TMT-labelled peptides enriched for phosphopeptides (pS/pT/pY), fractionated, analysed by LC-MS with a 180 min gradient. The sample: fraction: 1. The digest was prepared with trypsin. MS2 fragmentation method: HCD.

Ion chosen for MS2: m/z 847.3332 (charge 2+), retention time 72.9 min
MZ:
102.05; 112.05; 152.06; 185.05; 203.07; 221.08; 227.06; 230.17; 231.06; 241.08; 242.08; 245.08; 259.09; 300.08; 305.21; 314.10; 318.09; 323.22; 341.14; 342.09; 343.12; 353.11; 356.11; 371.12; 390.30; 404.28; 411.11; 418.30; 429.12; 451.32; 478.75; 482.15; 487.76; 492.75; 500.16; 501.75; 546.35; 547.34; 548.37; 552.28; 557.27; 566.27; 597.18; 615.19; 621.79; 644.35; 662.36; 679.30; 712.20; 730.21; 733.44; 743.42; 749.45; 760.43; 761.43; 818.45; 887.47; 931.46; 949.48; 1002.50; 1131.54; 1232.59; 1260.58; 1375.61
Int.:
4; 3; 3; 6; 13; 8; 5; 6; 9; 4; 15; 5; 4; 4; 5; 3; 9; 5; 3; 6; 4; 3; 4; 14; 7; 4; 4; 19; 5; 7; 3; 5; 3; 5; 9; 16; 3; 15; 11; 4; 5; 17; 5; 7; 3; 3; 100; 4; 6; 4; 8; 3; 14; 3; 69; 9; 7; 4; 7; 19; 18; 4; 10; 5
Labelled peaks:
mz,ion
221.08,y2 +DS
418.30,b1 +[TMTpro]-I
547.34,b2 +E
662.36,b3 +D
761.43,b4 +V
818.45,b5 +G
203.07,y2-18
318.09,y3-18
644.35,b3-18
743.42,b4-18
887.47,b6-98
1002.50,b7-98
1131.54,b8-98
1260.58,b9-98
1375.61,b10-98
390.30,a1
733.44,a4
227.06,internal-ED-18
231.06,internal-DD
241.08,internal-EE-18
245.08,internal-ED
259.09,internal-EE
102.05,imm E
305.21,intact tag
Shortlist:
  [TMTpro]-IEDVGS[Phospho]DEEDDS	firm
Chemical formula: C58[13C]7H102N13[15N]2O35P | Monoisotopic mass: 1692.6576 Da | Precursor mass error: -3.4 ppm | Residues the ladder does not order: S6-D10, D11-S12